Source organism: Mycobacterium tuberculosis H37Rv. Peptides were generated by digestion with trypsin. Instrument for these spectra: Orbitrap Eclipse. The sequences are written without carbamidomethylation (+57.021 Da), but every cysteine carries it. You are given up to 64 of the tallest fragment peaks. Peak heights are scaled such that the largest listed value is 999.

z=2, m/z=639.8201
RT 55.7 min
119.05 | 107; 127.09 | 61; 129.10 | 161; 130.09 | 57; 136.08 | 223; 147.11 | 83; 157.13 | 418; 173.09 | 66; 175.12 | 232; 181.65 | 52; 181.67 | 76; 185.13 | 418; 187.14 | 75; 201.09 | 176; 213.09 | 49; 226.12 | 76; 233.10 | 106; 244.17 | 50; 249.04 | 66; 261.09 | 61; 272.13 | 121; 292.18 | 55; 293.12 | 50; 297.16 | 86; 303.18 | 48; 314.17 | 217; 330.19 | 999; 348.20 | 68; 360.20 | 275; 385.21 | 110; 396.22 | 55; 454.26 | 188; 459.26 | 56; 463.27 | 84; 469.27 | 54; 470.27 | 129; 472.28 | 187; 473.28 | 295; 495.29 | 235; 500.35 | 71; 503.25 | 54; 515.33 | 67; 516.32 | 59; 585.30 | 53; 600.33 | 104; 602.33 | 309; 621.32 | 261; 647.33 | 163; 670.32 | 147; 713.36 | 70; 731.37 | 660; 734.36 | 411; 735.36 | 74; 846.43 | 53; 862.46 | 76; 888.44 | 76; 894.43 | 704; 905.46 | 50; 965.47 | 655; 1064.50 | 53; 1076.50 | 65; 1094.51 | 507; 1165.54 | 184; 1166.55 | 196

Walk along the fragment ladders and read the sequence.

With m/z 639.8201 and charge 2+, the precursor has a neutral mass of 1277.626 Da.

y series, reading in from the C-terminus, initial value water plus a proton (19.018):
y1 175.12: +156.10 = R
y2 303.18: +128.06 = Q
y3 360.20: +57.02 = G
y4 473.28: +113.08 = L/I
y5 602.33: +129.05 = E
y6 731.37: +129.04 = E
y7 894.43: +163.06 = Y
y8 965.47: +71.04 = A
y9 1094.51: +129.04 = E
y10 1165.54: +71.03 = A
Going from the last y ion to the whole peptide (MH+): 113.09 = L/I

The b ions, taken from the N-terminus, build up from a proton (1.007):
b2 185.13: +184.12 = possibly A + L/I
b3 314.17: +129.04 = E
b4 385.21: +71.04 = A

The matched peptide is LAEAYEEIGQR, calculated mass 1277.625 Da. Note that the steps do not separate L from I.

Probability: 99%
Fragment annotation: y1 175.12, y2 303.18, y3 360.20, y4 473.28, y5 602.33, y6 731.37, y7 894.43, y8 965.47, y9 1094.51, y10 1165.54, b2 185.13, b3 314.17, b4 385.21, y5-NH3 585.30, y6-H2O 713.36, y9-H2O 1076.50, a2 157.13, internal AE-CO 173.09, internal AE 201.09, internal AEA 272.13, internal YE 293.12, imm. Y 136.08, y10 iso1 1166.55